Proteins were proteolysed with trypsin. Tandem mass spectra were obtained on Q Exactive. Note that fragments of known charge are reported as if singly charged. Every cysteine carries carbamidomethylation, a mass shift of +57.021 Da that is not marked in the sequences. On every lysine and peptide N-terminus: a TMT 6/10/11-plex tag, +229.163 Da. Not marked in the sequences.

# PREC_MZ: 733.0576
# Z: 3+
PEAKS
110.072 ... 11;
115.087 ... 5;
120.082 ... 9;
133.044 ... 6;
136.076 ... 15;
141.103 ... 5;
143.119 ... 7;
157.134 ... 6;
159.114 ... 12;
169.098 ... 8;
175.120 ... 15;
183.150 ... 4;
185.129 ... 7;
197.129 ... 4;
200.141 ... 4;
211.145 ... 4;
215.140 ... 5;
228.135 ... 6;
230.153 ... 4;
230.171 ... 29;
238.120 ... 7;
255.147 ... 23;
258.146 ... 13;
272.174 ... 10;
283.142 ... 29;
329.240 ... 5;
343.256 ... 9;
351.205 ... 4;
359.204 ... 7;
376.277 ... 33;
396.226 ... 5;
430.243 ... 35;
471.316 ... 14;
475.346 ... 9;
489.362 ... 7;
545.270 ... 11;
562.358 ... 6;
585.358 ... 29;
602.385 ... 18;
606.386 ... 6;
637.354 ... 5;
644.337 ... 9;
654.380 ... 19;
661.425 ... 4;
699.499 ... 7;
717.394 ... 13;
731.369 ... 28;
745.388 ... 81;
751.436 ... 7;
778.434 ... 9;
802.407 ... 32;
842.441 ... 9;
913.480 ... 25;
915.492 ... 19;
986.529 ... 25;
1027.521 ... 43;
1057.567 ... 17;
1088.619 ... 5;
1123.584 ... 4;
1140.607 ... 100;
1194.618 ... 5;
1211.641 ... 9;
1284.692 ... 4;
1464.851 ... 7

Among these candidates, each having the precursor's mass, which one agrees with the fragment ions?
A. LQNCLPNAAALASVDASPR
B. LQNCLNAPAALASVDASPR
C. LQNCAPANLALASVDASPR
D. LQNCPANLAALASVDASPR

Choice D, LQNCPANLAALASVDASPR.

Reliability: near certain, 99%
Peaks accounted for:
1140.61	b8
745.39	b4
1027.52	b7
430.24	y4
802.41	y8
283.14	int(PAN)
230.17	cleaved tag
585.36	b3
731.37	y7
913.48	b6
986.53	y10
255.15	y2-NH3
915.49	y9
1057.57	y11
175.12	y1
471.32	b2
258.15	int(ASV)
717.39	a4
545.27	y5
272.17	y2
644.34	y6
842.44	b5
343.26	b1
1211.64	b9
169.10	int(PA)
185.13	int(LA)
359.20	y3
133.04	immonium C(cam)
157.13	int(LA-CO)
228.14	int(NL)
141.10	int(PA-CO)
396.23	int(PANL)
1194.62	b9-NH3
1123.58	b8-NH3
1284.69	y13
200.14	int(NL-CO)